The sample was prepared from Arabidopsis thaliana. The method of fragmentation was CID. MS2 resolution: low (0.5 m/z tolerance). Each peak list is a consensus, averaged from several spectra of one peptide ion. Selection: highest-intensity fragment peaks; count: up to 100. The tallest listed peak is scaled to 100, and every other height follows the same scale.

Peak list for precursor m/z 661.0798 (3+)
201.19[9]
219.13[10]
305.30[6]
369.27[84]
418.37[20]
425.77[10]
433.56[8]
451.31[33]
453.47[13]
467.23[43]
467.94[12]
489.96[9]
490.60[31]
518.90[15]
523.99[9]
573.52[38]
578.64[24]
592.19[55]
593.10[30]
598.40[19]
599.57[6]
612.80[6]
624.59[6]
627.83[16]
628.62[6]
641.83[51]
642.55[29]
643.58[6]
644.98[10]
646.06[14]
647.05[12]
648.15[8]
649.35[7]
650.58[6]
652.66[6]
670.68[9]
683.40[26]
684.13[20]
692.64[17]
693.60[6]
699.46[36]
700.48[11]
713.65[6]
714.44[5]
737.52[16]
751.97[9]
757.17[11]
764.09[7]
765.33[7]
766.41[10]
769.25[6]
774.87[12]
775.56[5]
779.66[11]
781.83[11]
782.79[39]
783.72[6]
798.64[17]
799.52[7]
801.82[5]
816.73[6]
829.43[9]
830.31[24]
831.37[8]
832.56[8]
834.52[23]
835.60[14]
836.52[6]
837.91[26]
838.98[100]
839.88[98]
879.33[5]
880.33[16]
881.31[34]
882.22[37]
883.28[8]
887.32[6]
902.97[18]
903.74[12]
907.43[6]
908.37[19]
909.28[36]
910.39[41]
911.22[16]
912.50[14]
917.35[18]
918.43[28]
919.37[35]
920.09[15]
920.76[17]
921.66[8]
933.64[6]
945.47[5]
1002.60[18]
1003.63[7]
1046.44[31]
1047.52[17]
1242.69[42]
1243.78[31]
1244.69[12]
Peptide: [iTRAQ8plex]-IK[iTRAQ8plex]EGFVTFK[iTRAQ8plex], very high
Molecular formula: C73[13C]21H153N20[15N]3O22; Theoretical neutral mass: 1980.2176 Da; Cleavages seen: 8 of 8; From protein: Beta carbonic anhydrase 2, chloroplastic (BCA2, P42737); Position in protein: 127-135
Peaks accounted for: b1 (418.37), b2^2+ (425.77), y1 (451.31), b3^2+ (490.60), b4^2+ (518.90), b5^2+ (592.19), y2 (598.40), y2 iso1 (599.57), b6^2+ (641.83), b7^2+ (692.64), y3 (699.46), y3 iso1 (700.48), b8-H2O^2+ (757.17), b8^2+ (766.41), y8^2+ (782.79), y4 (798.64), y4 iso1 (799.52), b2-H2O (832.56), y5 (945.47), y6 (1002.60), y6 iso1 (1003.63)